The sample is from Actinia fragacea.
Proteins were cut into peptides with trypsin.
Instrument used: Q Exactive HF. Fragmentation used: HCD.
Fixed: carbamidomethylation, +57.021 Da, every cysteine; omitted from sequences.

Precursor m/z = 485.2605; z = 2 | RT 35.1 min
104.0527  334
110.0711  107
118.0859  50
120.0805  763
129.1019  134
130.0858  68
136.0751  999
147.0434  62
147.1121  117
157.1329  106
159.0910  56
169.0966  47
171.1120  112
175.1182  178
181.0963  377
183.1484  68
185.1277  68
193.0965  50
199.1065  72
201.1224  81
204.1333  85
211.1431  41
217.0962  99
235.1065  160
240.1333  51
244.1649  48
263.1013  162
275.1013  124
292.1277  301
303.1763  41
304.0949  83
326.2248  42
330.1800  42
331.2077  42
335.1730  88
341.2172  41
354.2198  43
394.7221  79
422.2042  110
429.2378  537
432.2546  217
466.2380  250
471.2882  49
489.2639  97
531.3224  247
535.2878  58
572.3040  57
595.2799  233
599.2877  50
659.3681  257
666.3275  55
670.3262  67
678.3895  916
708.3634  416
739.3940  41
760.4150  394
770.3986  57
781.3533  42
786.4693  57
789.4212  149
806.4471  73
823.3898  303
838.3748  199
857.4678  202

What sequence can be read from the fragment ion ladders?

In neutral form, the 2+ precursor at m/z 485.2605 has a mass of 968.506 Da.

Reading from the C-terminal end, the y series starts at water plus a proton (19.018):
y1 175.1182: +156.1004 = R
y? 331.2077: +156.0895 = a gap that may be R, or G + V (this step gives no order)
y? 432.2546: +101.0469 = T
y? 531.3224: +99.0678 = V
y? 678.3895: +147.0671 = F
y? 806.4471: +128.0576 = Q
Difference between MH+ and the last y ion: 163.07 = Y

Partial sequence: YQFVT{156.0895}R.

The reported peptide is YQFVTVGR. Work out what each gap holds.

- VG: calculated 156.090, observed 156.0895
Total: 968.508 Da calculated, 968.506 Da from the precursor.

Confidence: 0.99
Explained peaks:
ion	m/z
immonium Y	136.0751
y6	678.3895
immonium F	120.0805
b2	292.1277
y5	531.3224
y4	432.2546
y1	175.1182
y7-17	789.4212
b2-17	275.1013
y7-18^2+	394.7221
y7	806.4471
y3	331.2077